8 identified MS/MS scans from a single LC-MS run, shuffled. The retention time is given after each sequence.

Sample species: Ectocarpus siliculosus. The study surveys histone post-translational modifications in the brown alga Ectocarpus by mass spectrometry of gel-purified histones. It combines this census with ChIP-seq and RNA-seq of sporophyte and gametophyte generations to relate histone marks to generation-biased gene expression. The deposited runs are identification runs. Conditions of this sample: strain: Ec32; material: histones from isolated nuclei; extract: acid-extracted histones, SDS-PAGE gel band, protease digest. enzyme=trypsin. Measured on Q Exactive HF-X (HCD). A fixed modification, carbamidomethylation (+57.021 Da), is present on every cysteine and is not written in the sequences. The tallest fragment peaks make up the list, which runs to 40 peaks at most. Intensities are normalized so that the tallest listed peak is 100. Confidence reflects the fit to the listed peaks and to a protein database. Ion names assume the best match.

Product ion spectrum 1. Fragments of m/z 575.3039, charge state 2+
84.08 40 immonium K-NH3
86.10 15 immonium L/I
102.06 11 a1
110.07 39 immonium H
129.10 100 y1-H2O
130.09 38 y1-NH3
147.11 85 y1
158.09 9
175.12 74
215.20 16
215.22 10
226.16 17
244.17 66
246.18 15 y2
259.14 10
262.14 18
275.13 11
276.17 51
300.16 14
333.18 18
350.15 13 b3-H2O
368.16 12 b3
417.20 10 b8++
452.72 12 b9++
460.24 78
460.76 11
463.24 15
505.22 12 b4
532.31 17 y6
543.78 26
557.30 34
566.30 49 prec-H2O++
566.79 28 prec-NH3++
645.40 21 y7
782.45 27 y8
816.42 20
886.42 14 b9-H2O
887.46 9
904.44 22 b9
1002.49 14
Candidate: ETHHISGAAVK
Confidence in the match: confident
Retention time: 18.7 min

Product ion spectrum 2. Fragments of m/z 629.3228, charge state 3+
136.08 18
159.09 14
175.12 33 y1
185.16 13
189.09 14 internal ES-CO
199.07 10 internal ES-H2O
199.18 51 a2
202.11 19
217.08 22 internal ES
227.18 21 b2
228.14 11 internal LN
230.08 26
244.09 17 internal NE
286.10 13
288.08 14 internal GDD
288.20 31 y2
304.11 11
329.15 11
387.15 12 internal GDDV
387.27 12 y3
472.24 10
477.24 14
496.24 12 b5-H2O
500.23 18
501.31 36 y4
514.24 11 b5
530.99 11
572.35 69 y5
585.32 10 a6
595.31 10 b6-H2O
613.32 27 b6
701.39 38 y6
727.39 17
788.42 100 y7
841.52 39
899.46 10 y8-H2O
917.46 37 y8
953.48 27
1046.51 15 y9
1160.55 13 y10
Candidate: LLGDDVLNEESEANVLR
Confidence in the match: confident
Retention time: 74.9 min

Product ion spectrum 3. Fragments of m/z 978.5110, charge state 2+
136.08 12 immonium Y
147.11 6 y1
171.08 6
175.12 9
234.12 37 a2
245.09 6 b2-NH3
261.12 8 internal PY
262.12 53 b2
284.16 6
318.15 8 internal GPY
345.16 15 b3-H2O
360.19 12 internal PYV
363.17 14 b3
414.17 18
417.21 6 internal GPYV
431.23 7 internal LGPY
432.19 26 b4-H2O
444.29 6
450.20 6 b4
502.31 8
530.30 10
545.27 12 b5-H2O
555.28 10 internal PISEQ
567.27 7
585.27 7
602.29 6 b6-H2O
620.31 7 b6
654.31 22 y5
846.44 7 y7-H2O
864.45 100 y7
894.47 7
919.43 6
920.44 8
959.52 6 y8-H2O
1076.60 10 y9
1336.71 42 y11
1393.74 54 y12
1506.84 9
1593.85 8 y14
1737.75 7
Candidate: NFTSLGPYVLPISEQYK
Confidence in the match: confident
Retention time: 83.6 min

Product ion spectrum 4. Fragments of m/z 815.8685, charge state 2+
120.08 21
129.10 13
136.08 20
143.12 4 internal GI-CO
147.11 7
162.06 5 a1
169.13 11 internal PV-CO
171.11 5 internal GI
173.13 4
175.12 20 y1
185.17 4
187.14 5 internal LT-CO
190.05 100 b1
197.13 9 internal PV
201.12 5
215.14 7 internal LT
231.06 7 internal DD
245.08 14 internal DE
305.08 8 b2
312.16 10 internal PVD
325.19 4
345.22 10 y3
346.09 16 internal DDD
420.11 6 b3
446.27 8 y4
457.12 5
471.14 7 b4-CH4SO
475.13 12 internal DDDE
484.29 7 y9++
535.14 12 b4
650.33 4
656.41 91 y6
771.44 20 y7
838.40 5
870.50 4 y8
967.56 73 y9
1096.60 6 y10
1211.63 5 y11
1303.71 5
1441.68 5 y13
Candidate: (ac)-M(ox)DDDEPVDPLTGIR
Confidence in the match: confident
Retention time: 79.6 min

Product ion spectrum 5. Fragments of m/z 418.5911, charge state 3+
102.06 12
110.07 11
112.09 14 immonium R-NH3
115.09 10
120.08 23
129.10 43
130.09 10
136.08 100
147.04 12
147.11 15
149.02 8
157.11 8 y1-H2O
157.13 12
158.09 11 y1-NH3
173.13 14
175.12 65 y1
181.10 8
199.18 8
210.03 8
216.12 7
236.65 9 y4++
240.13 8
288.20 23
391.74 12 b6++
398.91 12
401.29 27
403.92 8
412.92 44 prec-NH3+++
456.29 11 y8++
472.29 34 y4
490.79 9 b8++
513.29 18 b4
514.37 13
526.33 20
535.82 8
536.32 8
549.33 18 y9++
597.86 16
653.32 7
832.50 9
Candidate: RWLGIRPTVR
Confidence in the match: confident
Retention time: 35.7 min

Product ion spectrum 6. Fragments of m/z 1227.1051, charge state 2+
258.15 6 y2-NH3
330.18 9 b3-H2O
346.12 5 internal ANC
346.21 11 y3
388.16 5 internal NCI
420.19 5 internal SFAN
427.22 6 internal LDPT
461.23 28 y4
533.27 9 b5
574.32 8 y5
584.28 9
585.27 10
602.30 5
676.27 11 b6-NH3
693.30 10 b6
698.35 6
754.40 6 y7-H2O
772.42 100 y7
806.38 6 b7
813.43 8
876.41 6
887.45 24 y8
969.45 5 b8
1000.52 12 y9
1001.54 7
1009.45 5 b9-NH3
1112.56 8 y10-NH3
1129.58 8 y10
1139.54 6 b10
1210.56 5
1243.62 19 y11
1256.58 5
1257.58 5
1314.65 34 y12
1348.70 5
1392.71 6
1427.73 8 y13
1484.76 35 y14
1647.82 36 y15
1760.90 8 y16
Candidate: ISFANCIYGLANELDPTIDAQK
Confidence in the match: confident
Retention time: 96.5 min

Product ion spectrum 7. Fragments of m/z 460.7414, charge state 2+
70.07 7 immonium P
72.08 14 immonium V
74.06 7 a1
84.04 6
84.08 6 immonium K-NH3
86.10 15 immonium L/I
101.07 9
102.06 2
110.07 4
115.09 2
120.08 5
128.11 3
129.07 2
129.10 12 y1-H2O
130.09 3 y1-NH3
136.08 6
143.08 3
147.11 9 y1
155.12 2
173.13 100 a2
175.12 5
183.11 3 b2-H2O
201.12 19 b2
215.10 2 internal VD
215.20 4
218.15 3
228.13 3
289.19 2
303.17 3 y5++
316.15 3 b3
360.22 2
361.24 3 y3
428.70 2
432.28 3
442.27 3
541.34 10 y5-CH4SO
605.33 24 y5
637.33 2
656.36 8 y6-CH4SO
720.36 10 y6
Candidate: TVDPM(ox)TLK
Confidence in the match: confident
Retention time: 29.9 min

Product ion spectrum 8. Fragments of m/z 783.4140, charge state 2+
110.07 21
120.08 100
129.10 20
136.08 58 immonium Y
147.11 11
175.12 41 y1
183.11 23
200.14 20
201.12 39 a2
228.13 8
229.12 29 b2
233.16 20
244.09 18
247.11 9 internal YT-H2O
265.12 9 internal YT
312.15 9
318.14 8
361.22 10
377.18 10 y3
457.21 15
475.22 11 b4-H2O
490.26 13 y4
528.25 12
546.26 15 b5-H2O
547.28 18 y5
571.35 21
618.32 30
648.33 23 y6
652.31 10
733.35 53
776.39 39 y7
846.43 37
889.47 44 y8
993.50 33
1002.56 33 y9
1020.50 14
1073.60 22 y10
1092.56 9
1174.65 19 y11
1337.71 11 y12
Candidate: EVYTALLQTGLSDR
Confidence in the match: confident
Likely also present: DQASHLYTLHVKPDGTFEVFIDQESVR, charge 4, m/z 783.64; its peaks: b2 244.09, y3 361.22, y5 618.32, b6 652.31, y6 733.35, y7 846.43, y8 993.50
Retention time: 72.8 min